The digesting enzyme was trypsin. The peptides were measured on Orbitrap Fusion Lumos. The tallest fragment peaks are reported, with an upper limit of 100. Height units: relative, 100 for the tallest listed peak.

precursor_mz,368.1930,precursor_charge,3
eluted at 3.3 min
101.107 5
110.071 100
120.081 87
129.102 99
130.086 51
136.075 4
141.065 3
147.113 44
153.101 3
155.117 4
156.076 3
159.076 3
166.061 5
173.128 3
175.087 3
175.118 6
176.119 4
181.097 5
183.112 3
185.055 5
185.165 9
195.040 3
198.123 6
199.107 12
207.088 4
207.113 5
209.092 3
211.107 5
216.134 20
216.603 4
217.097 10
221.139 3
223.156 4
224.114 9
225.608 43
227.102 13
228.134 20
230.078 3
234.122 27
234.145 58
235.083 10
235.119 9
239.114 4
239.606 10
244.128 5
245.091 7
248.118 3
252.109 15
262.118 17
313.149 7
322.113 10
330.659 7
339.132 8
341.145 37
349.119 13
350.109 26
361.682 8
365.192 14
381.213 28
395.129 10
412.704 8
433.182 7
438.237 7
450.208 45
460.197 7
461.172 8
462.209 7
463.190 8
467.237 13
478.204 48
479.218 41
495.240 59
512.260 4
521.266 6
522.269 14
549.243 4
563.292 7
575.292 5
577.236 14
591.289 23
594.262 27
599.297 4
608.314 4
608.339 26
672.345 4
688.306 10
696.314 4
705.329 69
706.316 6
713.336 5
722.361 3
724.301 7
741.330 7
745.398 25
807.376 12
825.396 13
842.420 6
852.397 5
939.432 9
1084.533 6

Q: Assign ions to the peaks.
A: {"imm(H)": 110.071, "y1-H2O": 129.102, "imm(F)": 120.081, "b6-NH3": 705.329, "y2": 234.145, "y1-NH3": 130.086, "b4-NH3": 478.204, "y1": 147.113, "b3-NH3": 341.145, "y3": 381.213, "internal-NF-CO": 234.122, "y5": 608.339, "y6": 745.398, "b5-NH3": 591.289, "a2": 216.134, "internal-LN": 228.134, "internal-NF": 262.118, "internal-NH": 252.109, "internal-NHL": 365.192, "b2-NH3": 227.102, "b4-NH3 2+": 239.606, "internal-NH-CO": 224.114, "b8-NH3": 939.432, "b6 2+": 361.682, "y7-NH3": 842.420, "b7-NH3": 852.397, "a1": 101.107, "b2": 244.128, "b5": 608.314, "internal-HLNF": 512.260, "b4-H2O 2+": 239.114, "b4 2+": 248.118, "b6": 722.361, "internal-DN": 230.078}

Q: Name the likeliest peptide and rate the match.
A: KDNHLNFSK (firm)

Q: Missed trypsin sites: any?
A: The peptide has 1, after K1.

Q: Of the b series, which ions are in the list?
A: b2, b4, b5 and b6.

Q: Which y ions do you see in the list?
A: y1, y2, y3, y5 and y6.

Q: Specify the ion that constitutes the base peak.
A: m/z: 110.071 | Ion: imm(H) | Description: the immonium ion of histidine